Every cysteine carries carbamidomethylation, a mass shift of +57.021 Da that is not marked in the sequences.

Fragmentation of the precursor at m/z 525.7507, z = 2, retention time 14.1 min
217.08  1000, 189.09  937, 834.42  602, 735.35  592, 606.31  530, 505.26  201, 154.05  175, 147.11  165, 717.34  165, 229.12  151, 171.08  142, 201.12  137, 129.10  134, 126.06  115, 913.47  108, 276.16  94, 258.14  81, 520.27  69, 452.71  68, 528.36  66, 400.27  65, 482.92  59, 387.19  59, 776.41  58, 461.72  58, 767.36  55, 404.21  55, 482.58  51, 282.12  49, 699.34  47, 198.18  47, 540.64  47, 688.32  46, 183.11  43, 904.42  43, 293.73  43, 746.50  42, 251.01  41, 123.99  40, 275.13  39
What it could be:
  SEVETTQEK (99%)
Mass error: -0.8 ppm
Explained intensity: 75%
Bond coverage: 7 of 8
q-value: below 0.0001
Source protein: Protein lap4 isoform X5 (LOC113496801, A0A7E5VUA7)
Position in protein: 2132-2140
Residues the ladder does not order: S1-E2
Assigned peaks:
217.08  1000 (b_2), 189.09  937 (a_2), 834.42  602 (y_7), 735.35  592 (y_6), 606.31  530 (y_5), 505.26  201 (y_4), 154.05  175 (?), 147.11  165 (y_1), 717.34  165 (y_6-H2O), 229.12  151 (EV internal), 171.08  142 (?), 201.12  137 (EV-CO internal), 129.10  134 (y_1-H2O), 126.06  115 (?), 913.47  108 (?), 276.16  94 (y_2), 258.14  81 (y_2-H2O), 520.27  69 (?), 452.71  68 (?), 528.36  66 (?), 400.27  65 (?), 482.92  59 (?), 387.19  59 (y_3-NH3), 776.41  58 (?), 461.72  58 (?), 767.36  55 (?), 404.21  55 (y_3), 482.58  51 (?), 282.12  49 (?), 699.34  47 (?), 198.18  47 (?), 540.64  47 (?), 688.32  46 (?), 183.11  43 (?), 904.42  43 (?), 293.73  43 (?), 746.50  42 (?), 251.01  41 (?), 123.99  40 (?), 275.13  39 (?)

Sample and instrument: The sample was taken from Trichoplusia ni. Conditions of this sample: strain: High Five cells; material: purified recombinant human UBR4/KCMF1/CALM1 complex with copurified insect proteins; extract: HisTrap affinity and size-exclusion purification. Digestion enzyme: trypsin. Spectra were recorded on Orbitrap Exploris 480 using HCD fragmentation.